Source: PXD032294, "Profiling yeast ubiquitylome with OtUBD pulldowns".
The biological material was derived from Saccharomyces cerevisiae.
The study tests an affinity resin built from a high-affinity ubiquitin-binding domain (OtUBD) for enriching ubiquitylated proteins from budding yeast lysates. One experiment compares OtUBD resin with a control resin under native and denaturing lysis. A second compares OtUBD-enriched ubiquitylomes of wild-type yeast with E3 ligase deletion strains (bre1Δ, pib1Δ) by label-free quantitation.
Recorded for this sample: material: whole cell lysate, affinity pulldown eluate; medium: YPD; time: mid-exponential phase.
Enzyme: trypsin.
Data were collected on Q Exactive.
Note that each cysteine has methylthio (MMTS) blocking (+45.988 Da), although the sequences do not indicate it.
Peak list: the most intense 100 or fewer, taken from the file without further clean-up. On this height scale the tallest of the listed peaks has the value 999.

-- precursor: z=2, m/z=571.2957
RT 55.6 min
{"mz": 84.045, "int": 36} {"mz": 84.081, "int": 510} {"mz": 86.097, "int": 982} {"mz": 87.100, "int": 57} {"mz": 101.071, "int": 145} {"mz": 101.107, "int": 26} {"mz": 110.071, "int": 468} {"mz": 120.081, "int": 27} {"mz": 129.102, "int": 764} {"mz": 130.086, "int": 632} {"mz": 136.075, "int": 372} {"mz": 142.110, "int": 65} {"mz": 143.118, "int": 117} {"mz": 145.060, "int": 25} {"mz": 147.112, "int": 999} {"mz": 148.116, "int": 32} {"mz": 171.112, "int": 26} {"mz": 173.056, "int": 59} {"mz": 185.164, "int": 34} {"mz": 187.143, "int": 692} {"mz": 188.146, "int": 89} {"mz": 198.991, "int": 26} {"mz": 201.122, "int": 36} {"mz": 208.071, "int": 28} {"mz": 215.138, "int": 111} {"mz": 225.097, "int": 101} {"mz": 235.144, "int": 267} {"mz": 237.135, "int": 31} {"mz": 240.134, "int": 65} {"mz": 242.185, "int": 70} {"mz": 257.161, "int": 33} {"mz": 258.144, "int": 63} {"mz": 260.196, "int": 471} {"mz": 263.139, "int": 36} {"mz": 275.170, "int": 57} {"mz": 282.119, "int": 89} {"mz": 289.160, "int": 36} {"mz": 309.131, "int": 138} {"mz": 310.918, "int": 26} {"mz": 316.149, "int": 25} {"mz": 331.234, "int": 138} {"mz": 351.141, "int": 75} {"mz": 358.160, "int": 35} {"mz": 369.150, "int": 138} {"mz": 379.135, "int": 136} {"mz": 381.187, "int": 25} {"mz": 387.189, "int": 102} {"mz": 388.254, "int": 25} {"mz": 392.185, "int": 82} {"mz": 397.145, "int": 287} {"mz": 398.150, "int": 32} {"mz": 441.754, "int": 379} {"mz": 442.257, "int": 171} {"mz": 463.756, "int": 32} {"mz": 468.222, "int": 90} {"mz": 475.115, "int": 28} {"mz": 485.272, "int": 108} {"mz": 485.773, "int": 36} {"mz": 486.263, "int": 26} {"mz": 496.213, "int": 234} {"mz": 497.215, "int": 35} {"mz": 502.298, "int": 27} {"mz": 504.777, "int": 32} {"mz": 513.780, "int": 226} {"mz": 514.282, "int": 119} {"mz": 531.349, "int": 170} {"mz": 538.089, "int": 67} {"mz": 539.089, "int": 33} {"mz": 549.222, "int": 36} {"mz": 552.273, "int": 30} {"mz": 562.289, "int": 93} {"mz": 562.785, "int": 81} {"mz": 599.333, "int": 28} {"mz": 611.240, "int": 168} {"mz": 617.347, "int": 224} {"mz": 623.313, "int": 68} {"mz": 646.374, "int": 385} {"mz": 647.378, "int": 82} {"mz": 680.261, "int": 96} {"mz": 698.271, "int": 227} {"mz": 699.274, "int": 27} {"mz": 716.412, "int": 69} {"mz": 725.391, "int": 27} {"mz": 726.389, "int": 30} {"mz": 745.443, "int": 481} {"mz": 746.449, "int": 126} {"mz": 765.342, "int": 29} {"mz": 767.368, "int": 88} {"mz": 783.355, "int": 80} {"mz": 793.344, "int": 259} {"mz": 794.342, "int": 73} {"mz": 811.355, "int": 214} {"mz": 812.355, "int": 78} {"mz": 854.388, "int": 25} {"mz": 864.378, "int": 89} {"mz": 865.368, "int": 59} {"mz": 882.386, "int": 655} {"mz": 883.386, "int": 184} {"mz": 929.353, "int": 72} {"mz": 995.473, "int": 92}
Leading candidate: DGSHVDSLALK
Assignment confidence: firm, 99%
Competing matches: none found
Chemical formula: C48H80N14O18
Matched intensity: 75%
Cleavages seen: 10 of 10
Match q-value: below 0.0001
Organism: Saccharomyces cerevisiae
Precursor neutral mass: 1140.577 Da
Peaks accounted for:
147.11  y1
260.20  y2
331.23  y3
531.35  y5
646.37  y6
745.44  y7
441.75  y8^2
485.27  y9^2
513.78  y10^2
173.06  b2
397.15  b4
496.21  b5
611.24  b6
698.27  b7
811.36  b8
882.39  b9
995.47  b10
129.10  y1-H2O
130.09  y1-NH3
242.19  y2-H2O
504.78  y10-H2O^2
379.14  b4-H2O
680.26  b7-H2O
793.34  b8-H2O
864.38  b9-H2O
145.06  a2
369.15  a4
468.22  a5
783.36  a8
562.29  prec-H2O^2
201.12  internal SL
225.10  internal SH
237.14  internal HV
282.12  internal GSH
316.15  internal DSL
381.19  internal GSHV
387.19  internal DSLA
84.08  imm(K-NH3)
86.10  imm(L/I)
101.11  imm(K)
110.07  imm(H)
87.10  imm(L/I)+i
148.12  y1+i
398.15  b4+i
442.26  y8^2+i
485.77  y9^2+i
497.22  b5+i
514.28  y10^2+i
647.38  y6+i
699.27  b7+i
746.45  y7+i
794.34  b8-H2O+i
812.36  b8+i
883.39  b9+i